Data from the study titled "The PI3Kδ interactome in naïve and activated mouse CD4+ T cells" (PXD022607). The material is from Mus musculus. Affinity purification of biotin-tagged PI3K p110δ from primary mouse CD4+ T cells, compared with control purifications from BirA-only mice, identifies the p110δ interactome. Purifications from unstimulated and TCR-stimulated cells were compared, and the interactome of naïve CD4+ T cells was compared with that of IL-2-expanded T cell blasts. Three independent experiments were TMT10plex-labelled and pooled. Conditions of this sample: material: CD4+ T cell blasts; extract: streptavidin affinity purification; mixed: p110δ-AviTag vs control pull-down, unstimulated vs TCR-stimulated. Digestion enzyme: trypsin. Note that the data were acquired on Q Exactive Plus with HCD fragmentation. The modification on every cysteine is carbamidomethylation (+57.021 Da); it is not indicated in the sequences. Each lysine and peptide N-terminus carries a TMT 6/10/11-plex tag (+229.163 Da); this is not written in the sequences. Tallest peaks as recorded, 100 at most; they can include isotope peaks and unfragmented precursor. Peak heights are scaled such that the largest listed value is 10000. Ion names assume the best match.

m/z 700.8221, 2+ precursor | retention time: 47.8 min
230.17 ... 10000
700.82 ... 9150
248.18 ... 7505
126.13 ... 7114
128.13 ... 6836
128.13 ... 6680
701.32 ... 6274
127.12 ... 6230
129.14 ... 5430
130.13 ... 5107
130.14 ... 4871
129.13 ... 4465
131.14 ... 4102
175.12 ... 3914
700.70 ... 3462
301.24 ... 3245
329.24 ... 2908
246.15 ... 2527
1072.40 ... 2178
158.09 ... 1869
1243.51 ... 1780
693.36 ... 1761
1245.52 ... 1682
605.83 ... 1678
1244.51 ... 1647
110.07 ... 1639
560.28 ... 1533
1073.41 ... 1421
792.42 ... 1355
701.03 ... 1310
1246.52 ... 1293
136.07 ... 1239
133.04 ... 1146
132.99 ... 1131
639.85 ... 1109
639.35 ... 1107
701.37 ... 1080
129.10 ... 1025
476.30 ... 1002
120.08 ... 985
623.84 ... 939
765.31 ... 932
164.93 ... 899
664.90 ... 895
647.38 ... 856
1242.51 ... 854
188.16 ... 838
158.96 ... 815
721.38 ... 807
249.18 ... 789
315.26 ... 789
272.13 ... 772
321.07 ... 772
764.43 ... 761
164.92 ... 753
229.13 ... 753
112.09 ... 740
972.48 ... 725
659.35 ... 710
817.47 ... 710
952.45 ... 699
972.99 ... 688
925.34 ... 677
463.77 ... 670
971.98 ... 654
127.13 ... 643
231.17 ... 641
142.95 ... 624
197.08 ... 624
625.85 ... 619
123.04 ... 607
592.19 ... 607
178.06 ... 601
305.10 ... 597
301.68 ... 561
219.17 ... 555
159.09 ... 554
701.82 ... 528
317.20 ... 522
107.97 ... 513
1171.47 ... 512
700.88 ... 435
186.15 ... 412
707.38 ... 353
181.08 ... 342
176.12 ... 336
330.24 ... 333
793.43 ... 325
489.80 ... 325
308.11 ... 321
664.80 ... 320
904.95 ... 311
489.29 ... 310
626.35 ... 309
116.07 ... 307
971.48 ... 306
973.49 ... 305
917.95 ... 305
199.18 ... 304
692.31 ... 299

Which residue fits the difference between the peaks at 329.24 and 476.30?
A gap of 147.06 fits phenylalanine (F), residue mass 147.07.

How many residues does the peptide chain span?
9 residues in total.

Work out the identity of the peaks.
y1 +R (175.12) | y6 (765.31) | y7 +C (925.34) | y8 +F (1072.40) | b1 +V (329.24) | b2 +F (476.30) | b4 +CG (693.36) | b5 +V (792.42) | b6 +C (952.45) | y1-NH3 (158.09) | y2-NH3 (272.13) | y4-NH3 (592.19) | a1 (301.24) | a5 (764.43) | p-NH3(2+) (692.31) | p(2+) (700.82) | imm R-NH3 (112.09) | imm F (120.08) | imm C(cam) (133.04) | whole tag (230.17) | reporter (126.13) | reporter (127.12) | reporter (127.13) | reporter (128.13) | reporter (128.13) | reporter (129.13) | reporter (129.14) | reporter (130.13) | reporter (130.14) | reporter (131.14) | y1 13C (176.12) | whole tag 13C (231.17) | b1 13C (330.24) | p(2+) 13C (701.32) | p(2+) 13C2 (701.82) | b5 13C (793.43) | y8 13C (1073.41)

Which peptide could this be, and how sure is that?
VFCGVCCNR
Probability correct: 99%

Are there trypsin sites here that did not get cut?
No.

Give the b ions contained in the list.
b1, b2, b4, b5 and b6.